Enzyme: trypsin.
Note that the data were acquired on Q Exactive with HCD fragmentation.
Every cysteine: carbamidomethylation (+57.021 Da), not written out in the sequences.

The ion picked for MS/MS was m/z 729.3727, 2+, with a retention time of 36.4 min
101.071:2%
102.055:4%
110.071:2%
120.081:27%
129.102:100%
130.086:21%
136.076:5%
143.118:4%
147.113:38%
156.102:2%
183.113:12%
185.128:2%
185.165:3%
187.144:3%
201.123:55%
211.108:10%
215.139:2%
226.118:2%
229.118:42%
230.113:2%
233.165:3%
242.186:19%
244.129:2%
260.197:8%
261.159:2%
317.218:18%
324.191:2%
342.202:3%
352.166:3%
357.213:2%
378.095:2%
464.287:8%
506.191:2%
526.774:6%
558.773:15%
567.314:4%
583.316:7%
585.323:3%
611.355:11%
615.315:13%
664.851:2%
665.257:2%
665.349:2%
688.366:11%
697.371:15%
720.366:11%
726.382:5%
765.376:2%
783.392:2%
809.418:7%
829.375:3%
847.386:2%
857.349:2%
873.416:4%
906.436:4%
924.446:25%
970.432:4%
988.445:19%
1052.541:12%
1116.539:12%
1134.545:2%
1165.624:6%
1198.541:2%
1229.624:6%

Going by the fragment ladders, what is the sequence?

Converting the precursor at m/z 729.3727 (2+) to neutral mass gives 1456.731 Da.

With water plus a proton (19.018) as the starting point, the y ladder from the C-terminus reads:
y1 147.113: +128.095 = K
y2 260.197: +113.084 = L/I
y3 317.218: +57.021 = G
y4 464.287: +147.069 = F
y5 611.355: +147.068 = F
y6 726.382: +115.027 = D
y7 873.416: +147.034 = M(+15.99)
y8 988.445: +115.029 = D
y9 1116.539: +128.094 = K
y10 1229.624: +113.085 = L/I
Between the last y ion and the whole peptide (MH+): 228.11 = a gap consistent with D + L/I, or E + V

The b-ion series, read from the N-terminus, with a start of 1.007 (one proton):
b2 229.118: +228.111 = a gap consistent with D + L/I, or E + V, or M + P
b3 342.202: +113.084 = L/I
b5 585.323: +243.121 = a gap consistent with D + K, or R + S
b7 847.386: +262.063 = a gap consistent with D + M(+15.99), or M + M
b ion 1198.541: +351.155 = a gap of unknown composition
The gap from the last b ion to the whole peptide (MH+, less water) is 241.19, which corresponds to a gap consistent with K + L/I

Sequence with mass gaps: [gap 228.111]LKDM[Oxidation]DFFGLK. Leu and Ile weigh the same, so both are written L.

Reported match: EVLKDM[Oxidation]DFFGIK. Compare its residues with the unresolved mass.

228.111 = EV (calculated 228.111)
The peptide's calculated mass is 1456.727 Da.

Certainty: secure, 99%
Fragment matches: [(102.055, "a1"), (120.081, "F immonium"), (129.102, "y1-18"), (130.086, "y1-17"), (147.113, "y1"), (201.123, "a2"), (211.108, "b2-18"), (229.118, "b2"), (242.186, "y2-18"), (244.129, "internal KD"), (260.197, "y2"), (317.218, "y3"), (324.191, "b3-18"), (342.202, "b3"), (352.166, "internal FFG"), (357.213, "internal LKD"), (378.095, "internal DM[Oxidation]D"), (464.287, "y4"), (506.191, "internal KDM[Oxidation]D"), (526.774, "y9-64^2+"), (558.773, "y9^2+"), (567.314, "b5-18"), (583.316, "y10-64^2+"), (585.323, "b5"), (611.355, "y5"), (615.315, "y10^2+"), (664.851, "y11^2+"), (665.349, "y11^2+ 13C"), (697.371, "parent-64^2+"), (720.366, "parent-18^2+"), (726.382, "y6"), (783.392, "b7-64"), (809.418, "y7-64"), (829.375, "b7-18"), (847.386, "b7"), (873.416, "y7"), (924.446, "y8-64"), (970.432, "y8-18"), (988.445, "y8"), (1052.541, "y9-64"), (1116.539, "y9"), (1134.545, "b10-64"), (1165.624, "y10-64"), (1198.541, "b10"), (1229.624, "y10")]